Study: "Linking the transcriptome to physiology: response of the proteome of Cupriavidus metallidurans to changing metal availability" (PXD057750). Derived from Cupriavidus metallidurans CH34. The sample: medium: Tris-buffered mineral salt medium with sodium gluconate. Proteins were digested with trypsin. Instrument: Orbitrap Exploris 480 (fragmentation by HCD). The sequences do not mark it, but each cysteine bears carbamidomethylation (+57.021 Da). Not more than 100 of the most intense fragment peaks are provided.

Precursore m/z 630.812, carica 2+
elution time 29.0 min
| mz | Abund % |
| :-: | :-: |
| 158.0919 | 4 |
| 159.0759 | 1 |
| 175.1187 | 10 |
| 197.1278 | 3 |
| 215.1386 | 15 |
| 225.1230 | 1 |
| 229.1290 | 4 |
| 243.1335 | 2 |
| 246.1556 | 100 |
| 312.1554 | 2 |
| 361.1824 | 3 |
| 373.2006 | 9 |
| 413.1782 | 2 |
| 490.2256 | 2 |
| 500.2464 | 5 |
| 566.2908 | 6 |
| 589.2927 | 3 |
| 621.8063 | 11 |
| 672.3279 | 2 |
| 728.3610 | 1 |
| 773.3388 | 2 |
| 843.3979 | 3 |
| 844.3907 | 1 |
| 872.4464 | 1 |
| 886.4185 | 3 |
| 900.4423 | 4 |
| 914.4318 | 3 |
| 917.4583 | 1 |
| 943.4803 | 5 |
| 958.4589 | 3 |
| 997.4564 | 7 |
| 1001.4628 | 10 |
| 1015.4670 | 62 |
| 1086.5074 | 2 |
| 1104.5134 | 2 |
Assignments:
y1-NH3 158.0919
internal SA 159.0759
y1 175.1187
a2 215.1386
b2-H2O 225.1230
y2-NH3 229.1290
b2 243.1335
y2 246.1556
b3-H2O 312.1554
y3 361.1824
y6(2+) 373.2006
y4 490.2256
internal DRVE 500.2464
y10(2+) 566.2908
y5 589.2927
precursor-H2O(2+) 621.8063
b6 672.3279
y6-NH3 728.3610
y7-NH3 843.3979
a8 872.4464
b8 900.4423
y8-NH3 914.4318
b9-H2O 997.4564
y9-NH3 1001.4628
b9 1015.4670
b10 1086.5074
Call: EISADRVEDAR (99%)
Modified residues: none
Chemical formula: C50H85N17O21
Backbone bonds with an ion: 8 of 10
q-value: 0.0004
From protein: 30S ribosomal protein S1 (rpsA, Q1LQG8)
Order taken from the database: S3-D5